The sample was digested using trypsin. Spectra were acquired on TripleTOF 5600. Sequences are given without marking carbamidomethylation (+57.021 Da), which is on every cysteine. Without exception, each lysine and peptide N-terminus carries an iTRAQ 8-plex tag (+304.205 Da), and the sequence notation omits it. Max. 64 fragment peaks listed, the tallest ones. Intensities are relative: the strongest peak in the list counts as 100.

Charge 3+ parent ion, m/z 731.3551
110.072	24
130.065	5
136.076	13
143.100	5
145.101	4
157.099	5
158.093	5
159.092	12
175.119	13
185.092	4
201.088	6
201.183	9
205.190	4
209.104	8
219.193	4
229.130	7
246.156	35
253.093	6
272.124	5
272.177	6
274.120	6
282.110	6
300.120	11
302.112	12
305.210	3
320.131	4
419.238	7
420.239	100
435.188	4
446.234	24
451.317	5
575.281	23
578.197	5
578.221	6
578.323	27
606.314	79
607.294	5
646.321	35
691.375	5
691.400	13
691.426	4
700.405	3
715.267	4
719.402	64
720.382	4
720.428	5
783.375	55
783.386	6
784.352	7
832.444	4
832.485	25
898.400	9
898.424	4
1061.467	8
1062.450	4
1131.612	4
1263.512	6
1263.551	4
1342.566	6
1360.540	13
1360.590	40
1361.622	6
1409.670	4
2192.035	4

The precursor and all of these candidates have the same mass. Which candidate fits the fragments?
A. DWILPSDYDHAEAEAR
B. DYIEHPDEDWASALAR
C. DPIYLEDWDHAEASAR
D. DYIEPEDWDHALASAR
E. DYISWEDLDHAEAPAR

Choice A (DWILPSDYDHAEAEAR). How many b and y ions match? 16 for A, 3 for B, 3 for C, 3 for D and 4 for E.

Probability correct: 99%
What each peak is: b1 420.24, b2 606.31, b3 719.40, y7 783.38, y12 1360.59, y2 246.16, y6 646.32, a2 578.32, b4 832.49, imm. H 110.07, y4 446.23, y5 575.28, y1 175.12, imm. Y 136.08, a3 691.40, imm. W 159.09, int. PSD 300.12, y8 898.40, y9 1061.47, int. HA 209.10, y2-NH3 229.13, int. AE 201.09, y11 1263.51, int. DH 253.09, int. PSD-H2O 282.11, y12-H2O 1342.57, int. PS-CO 157.10, y1-NH3 158.09, int. AEA 272.12, int. PS 185.09, int. PSDYDH 715.27, b9 1409.67, b7 1131.61, cleaved tag 305.21